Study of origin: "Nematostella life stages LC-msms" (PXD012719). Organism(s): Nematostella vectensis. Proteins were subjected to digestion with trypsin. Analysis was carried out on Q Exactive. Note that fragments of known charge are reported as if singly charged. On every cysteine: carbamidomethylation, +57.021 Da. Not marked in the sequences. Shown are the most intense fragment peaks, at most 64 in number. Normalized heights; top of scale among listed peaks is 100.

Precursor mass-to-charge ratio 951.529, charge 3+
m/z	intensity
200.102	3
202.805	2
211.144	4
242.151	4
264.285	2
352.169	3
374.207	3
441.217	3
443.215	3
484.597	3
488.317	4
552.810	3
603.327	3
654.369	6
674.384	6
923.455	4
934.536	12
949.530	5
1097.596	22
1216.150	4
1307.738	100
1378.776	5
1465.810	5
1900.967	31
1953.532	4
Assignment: FKYPNVIQAALAASAPIYFIADLSIR
Estimated probability: 0.90
Modifications: none
Calculated monoisotopic mass: 2851.5636 Da
Backbone bonds with an ion: 7 of 25
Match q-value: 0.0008
Observed mass: 2851.565 Da
Matched peaks: 1307.738 is y11; 1097.596 is y9; 934.536 is y8; 674.384 is y6; 654.369 is y11^2; 1378.776 is y12; 1465.810 is y13; 488.317 is y4; 211.144 is internal PI; 242.151 is internal IQ; 374.207 is internal PIY; 200.102 is internal QA